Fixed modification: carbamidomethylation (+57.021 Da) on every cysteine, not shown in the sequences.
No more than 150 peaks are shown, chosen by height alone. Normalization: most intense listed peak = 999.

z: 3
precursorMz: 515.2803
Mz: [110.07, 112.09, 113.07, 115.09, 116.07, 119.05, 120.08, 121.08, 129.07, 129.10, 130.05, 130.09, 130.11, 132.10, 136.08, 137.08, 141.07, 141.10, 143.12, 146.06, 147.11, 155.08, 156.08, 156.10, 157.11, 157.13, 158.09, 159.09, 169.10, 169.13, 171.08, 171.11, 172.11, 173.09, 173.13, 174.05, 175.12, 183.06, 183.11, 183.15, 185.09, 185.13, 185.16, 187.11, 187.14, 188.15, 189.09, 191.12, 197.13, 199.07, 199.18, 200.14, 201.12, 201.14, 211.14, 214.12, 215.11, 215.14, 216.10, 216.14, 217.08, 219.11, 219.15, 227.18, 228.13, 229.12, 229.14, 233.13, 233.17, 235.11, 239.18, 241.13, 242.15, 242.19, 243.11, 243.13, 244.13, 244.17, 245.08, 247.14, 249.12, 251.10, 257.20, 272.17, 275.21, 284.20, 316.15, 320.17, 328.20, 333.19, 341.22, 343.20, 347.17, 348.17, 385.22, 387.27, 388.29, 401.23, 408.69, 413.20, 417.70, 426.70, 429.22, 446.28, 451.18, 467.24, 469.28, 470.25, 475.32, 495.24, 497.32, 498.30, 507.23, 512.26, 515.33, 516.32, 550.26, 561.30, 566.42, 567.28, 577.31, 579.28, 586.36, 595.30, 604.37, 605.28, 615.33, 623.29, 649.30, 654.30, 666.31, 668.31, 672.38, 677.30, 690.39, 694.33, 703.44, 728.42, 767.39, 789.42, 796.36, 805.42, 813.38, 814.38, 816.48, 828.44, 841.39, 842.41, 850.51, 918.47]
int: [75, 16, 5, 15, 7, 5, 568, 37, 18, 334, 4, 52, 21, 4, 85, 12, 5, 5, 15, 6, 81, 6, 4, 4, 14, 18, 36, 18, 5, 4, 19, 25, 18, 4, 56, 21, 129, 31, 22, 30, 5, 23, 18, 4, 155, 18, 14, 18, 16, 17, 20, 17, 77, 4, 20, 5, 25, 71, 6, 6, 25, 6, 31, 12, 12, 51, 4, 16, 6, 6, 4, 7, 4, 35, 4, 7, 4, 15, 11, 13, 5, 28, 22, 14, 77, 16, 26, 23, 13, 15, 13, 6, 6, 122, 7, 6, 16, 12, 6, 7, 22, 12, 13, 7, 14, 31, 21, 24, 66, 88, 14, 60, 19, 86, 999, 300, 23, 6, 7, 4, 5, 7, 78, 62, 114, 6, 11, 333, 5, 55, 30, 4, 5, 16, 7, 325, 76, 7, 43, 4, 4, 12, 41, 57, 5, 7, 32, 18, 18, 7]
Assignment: (pyro)-QVHFQAFVESLKK
Chance of being right: 0.99
Runners-up: none
Formula: C73H110N18O19 | Explained intensity: 50% | Cleavages seen: 10 of 12 | Protein: SFRICE_025813 (LOC118264679, A0A2H1W9H6) | Organism: Spodoptera frugiperda | Measured neutral mass: 1542.819 Da
Peak assignments: 120.08 immonium F; 129.10 y1-H2O; 623.29 b5; 694.33 b6; 348.17 b3; 604.37 y5; 495.24 b4; 512.26 int(VHFQ); 147.11 y1; 586.36 y5-H2O; 201.12 int(SL); 275.21 y2; 703.44 y6; 110.07 immonium H; 475.32 y4; 595.30 a5; 173.13 int(SL-CO); 130.09 y1-NH3; 229.12 int(VE); 121.08 immonium F isotope; 242.19 int(LK); 219.15 int(FV-CO); 467.24 a4; 316.15 int(VES); 217.08 int(ES); 320.17 a3; 183.11 a2; 257.20 y2-H2O; 130.11 y1-H2O isotope; 850.51 y7; 191.12 int(AF-CO); 199.07 int(ES-H2O); 677.30 b6-NH3; 388.29 y3; 189.09 int(ES-CO); 247.14 int(FV); 413.20 int(HFQ); 605.28 b5-H2O; 347.17 int(FQA); 219.11 int(AF)

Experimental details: The study's record names Spodoptera frugiperda and Trichoplusia ni. Sample details: strain: Sf21; material: cells; extract: tryptic peptides, high pH reversed-phase prefractionated; method: MaxQuant Andromeda peak list, HCD FTMS. Protease used: trypsin. Peaks come from MaxQuant's processed lists, in which most multiply charged fragments are given as 1+.